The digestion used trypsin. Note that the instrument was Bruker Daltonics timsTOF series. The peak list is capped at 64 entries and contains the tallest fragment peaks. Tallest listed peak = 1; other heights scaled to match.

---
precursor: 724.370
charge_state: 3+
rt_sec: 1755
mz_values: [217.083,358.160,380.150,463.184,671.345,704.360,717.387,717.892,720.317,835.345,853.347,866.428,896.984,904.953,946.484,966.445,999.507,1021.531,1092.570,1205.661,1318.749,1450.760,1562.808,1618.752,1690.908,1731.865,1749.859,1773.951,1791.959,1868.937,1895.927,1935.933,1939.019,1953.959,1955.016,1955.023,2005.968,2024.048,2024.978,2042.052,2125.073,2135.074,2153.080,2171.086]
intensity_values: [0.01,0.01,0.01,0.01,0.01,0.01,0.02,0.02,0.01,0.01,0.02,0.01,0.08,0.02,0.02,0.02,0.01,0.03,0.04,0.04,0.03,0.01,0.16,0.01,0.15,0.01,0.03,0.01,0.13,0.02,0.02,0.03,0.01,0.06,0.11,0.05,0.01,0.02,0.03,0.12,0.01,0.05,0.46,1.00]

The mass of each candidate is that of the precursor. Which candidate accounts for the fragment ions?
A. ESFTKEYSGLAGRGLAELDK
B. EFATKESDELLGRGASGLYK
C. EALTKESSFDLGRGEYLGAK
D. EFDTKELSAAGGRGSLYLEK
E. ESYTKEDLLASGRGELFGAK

The answer is E, ESYTKEDLLASGRGELFGAK. Series b and y, matched ions: 5 for A, 3 for B, 4 for C, 4 for D and 17 for E.

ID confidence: very high, 99%
Interpreted peaks: 217.083 = b2, 358.160 = internal EDL, 380.150 = b3, 463.184 = b4-H2O, 704.360 = y7-NH3, 717.387 = y14²⁺, 717.892 = y14²⁺ isotope, 720.317 = b6-H2O, 835.345 = b7-H2O, 853.347 = b7, 866.428 = b16-H2O²⁺, 966.445 = b8, 1021.531 = y10, 1092.570 = y11, 1205.661 = y12, 1318.749 = y13, 1562.808 = y15, 1618.752 = b15-H2O, 1690.908 = y16, 1731.865 = b16-H2O, 1749.859 = b16, 1773.951 = y17-H2O, 1791.959 = y17, 1935.933 = b18-H2O, 1953.959 = b18, 1955.023 = y18, 2024.048 = y19-H2O, 2024.978 = b19, 2042.052 = y19, 2171.086 = p